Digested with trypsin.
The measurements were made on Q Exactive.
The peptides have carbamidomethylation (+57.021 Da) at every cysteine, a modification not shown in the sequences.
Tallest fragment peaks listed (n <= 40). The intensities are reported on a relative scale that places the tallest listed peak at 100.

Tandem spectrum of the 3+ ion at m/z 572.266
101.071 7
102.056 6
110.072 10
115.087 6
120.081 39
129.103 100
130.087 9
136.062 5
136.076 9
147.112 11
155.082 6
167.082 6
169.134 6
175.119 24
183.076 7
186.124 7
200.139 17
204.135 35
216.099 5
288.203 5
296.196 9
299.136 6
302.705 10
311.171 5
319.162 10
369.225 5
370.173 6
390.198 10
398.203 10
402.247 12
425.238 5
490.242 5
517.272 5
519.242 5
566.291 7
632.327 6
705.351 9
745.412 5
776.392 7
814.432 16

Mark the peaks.
120.08 Imm-F | 175.12 y(1) | 402.25 y(4) | 705.35 y(7) | 101.07 Imm-Q | 566.29 b(6)-98 | 776.39 y(8) | 370.17 b(4)-98 | 299.14 b(3)-98 | 216.10 b(2) | 517.27 y(5)

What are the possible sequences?
1. TNT[Phospho]APVFQASTDGVAR | high
2. T[Phospho]NTAPVFQASTDGVAR | very low

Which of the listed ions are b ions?
b2.

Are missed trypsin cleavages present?
Zero missed sites.

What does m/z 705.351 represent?
m/z 705.351 is y(7): the last 7 residues (STDGVAR), charge 1+.

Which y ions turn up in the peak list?
y1, y4, y5, y7 and y8.